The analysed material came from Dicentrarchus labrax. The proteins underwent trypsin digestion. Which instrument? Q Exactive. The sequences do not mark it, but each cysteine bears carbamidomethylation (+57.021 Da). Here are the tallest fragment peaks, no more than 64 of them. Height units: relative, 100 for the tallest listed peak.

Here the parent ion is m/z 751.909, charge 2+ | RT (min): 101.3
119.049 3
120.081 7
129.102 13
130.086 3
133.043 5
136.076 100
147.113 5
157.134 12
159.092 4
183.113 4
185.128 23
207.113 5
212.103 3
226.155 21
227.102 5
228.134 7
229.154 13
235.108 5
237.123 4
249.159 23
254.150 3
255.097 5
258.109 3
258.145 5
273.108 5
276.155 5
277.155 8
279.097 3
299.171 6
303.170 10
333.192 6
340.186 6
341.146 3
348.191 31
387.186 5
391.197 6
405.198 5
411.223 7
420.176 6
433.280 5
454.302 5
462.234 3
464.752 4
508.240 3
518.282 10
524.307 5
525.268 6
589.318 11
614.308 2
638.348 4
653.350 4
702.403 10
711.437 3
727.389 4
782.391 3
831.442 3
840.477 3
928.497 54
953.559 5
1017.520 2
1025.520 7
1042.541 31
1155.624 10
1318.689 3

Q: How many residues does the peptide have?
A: Its length is 13 residues.

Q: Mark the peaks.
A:
147.113	y1 +K
276.155	y2 +E
405.198	y3 +E
518.282	y4 +L
589.318	y5 +A
702.403	y6 +L
831.442	y7 +E
928.497	y8 +P
464.752	y8^2
1042.541	y9 +N
1155.624	y10 +I
1318.689	y11 +Y
185.128	b2 +LA
348.191	b3 +Y
129.102	y1-18
130.086	y1-17
258.145	y2-18
387.186	y3-18
1025.520	y9-17
157.134	a2
207.113	internal-AY-28
212.103	internal-NP
227.102	internal-PE
228.134	internal-IN
235.108	internal-AY
249.159	internal-YI-28
277.155	internal-YI
340.186	internal-PEL
341.146	internal-NPE
391.197	internal-YIN
411.223	internal-PELA
462.234	internal-AYIN
524.307	internal-PELAL
653.350	internal-PELALE
136.076	immonium Y

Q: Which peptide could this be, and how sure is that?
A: LAYINPELALEEK [almost certain, 99%]

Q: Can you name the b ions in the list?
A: b2 and b3.

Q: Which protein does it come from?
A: Stress-induced-phosphoprotein 1 (stip1, A0A8C4I188), residues 375 to 387.

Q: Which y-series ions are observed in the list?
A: y1, y2, y3, y4, y5, y6, y7, y8, y9, y10 and y11.

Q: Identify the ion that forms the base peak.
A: The m/z 136.076 peak is immonium Y, meaning the immonium ion of tyrosine.